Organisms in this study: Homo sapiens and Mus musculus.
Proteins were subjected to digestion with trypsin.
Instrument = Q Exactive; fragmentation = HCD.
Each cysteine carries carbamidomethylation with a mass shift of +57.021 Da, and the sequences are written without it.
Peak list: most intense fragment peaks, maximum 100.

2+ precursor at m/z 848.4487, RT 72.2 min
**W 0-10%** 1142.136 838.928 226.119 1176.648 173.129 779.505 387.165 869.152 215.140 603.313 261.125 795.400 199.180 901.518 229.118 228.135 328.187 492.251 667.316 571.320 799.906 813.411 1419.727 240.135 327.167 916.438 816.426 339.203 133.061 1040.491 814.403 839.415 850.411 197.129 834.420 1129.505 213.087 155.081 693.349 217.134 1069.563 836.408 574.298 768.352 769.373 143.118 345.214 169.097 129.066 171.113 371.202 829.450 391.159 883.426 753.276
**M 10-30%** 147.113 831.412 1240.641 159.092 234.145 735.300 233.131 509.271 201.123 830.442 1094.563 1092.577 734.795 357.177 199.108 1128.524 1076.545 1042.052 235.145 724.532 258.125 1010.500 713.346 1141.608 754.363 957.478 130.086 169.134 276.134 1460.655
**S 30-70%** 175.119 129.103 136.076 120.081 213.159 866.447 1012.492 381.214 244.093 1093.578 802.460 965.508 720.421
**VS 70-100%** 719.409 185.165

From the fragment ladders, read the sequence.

Precursor neutral mass is 1694.883 Da (m/z 848.4487, charge state 2+).

y ions in order from the C-terminus, measured from water plus a proton (19.018):
y1 147.113: +128.095 = K
y2 234.145: +87.032 = S
y3 381.214: +147.069 = F
y4 509.271: +128.057 = Q
y6 719.409: +210.138 = a gap that could be L/I + P
y7 866.447: +147.038 = M(+15.99)
y8 965.508: +99.061 = V
y9 1093.578: +128.070 = Q
y10 1240.641: +147.063 = F
What is left from the last y ion to MH+: 455.25 = an open gap

For the b series, read from the N-terminus and start from a proton (1.007):
b2 213.159: +212.152 = a gap that could be L/I + V
b3 328.187: +115.028 = D
b5 603.313: +275.126 = a gap that could be F + Q, or K + M(+15.99)
b7 830.442: +227.129 = a gap that could be A + R, or L/I + N, or Q + V

Joining the ladders at b 328.187 and y 1240.641: 128.07 = Q

Sequence with mass gaps: (212.152 Da)DQFQVM(ox)(210.138 Da)QFSK.

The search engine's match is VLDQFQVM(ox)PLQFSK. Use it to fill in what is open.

212.152 Da is VL, whose residues add up to 212.152.
210.138 Da is PL, whose residues add up to 210.137.
Calculated mass 1694.870 Da; observed 1694.883 Da.

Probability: 90%
Assigned peaks: 120.08 immonium F | 129.10 y1-18 | 130.09 y1-17 | 147.11 y1 | 185.17 a2 | 213.16 b2 | 234.15 y2 | 328.19 b3 | 339.20 int. PLQ | 357.18 int. LDQ | 381.21 y3 | 391.16 int. DQF | 509.27 y4 | 603.31 b5 | 719.41 y6 | 813.41 b7-17 | 830.44 b7 | 866.45 y7 | 901.52 y8-64 | 965.51 y8 | 1076.55 y9-17 | 1093.58 y9 | 1176.65 y10-64 | 1240.64 y10 | 1419.73 y12-64